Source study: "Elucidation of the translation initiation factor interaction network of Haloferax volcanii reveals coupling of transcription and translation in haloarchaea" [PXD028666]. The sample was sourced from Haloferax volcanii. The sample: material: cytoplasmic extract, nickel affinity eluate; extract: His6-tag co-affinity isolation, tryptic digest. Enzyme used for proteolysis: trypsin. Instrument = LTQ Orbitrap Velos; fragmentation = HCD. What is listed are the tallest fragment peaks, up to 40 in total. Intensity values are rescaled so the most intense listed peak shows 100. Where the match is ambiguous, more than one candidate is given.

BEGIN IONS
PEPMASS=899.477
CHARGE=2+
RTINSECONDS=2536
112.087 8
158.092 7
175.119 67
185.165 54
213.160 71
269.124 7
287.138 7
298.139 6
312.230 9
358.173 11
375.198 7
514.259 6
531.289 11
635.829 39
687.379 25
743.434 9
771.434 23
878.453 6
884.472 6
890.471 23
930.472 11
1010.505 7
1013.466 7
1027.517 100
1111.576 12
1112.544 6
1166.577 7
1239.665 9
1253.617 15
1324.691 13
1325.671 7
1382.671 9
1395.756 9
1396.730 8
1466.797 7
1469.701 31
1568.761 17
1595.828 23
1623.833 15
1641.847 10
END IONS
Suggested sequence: VLVSESRPGGEGVGVAER - confident, 99%
Modified residues: none
Intensity explained: 81%
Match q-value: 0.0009
Specificity: one end was not made by the enzyme
Stretches of unproven order: V1-L2, S4-E5, S6-R7, G9-E11, G12-V13, A16-E17
Annotated peaks: y1 175.119 | y3 375.198 | y5 531.289 | y7 687.379 | y10 930.472 | y11 1027.517 | y11^2+ 514.259 | y13^2+ 635.829 | b2 213.160 | b3 312.230 | b7 771.434 | b11 1111.576 | b14 1324.691 | b17 1623.833 | y1-NH3 158.092 | y2-NH3 287.138 | y3-NH3 358.173 | y13-NH3 1253.617 | y14-NH3 1382.671 | y15-NH3 1469.701 | y16-NH3 1568.761 | a2 185.165 | parent-H2O^2+ 890.471 | R-NH3 immonium 112.087